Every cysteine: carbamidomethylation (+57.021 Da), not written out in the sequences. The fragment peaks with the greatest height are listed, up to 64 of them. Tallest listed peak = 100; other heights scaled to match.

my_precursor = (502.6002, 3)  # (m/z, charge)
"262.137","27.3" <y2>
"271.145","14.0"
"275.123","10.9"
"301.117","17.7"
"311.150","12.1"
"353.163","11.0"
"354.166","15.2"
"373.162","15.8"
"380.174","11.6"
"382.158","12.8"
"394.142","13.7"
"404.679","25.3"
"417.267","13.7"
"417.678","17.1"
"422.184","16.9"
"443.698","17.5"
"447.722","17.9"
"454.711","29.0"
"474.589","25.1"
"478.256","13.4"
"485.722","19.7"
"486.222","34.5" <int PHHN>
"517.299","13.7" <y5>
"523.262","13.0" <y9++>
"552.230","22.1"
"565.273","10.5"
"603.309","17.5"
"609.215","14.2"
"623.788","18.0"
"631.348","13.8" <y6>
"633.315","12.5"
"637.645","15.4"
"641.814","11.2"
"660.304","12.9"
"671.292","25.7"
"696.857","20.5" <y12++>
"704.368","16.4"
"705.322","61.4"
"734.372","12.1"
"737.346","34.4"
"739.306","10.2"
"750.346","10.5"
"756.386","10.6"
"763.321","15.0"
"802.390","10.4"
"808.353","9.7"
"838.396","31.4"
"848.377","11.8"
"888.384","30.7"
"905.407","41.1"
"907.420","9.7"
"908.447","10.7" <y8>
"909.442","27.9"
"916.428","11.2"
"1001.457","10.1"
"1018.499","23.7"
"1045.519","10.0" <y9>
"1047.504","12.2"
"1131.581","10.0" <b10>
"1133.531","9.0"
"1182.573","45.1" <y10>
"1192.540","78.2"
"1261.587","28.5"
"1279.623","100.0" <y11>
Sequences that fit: {"IIPHHNYNAAIN(+0.98)K": 0.98}
Mods: deamidation on N12
Theoretical neutral mass: 1504.7787 Da
Mass error: +0.1 ppm
Intensity explained: 23%
Bonds covered: 9 of 12
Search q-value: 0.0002
Taxon: Homo sapiens
Order not shown by the fragments: N6-Y7, N12-K13

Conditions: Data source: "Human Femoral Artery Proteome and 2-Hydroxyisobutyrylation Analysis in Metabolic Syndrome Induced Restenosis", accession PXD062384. Sample organism: Homo sapiens. The study examines how metabolic syndrome relates to restenosis after stenting in peripheral arterial disease, profiling the proteome and lysine 2-hydroxyisobutyrylation (Khib) in human femoral artery tissue. Whole-proteome and Khib-modified peptide analyses were performed on restenotic vessels from patients with and without metabolic syndrome. Digestion enzyme: trypsin. Source instrument: timsTOF Pro. Charge deconvolution was applied to those fragments whose charge was readable.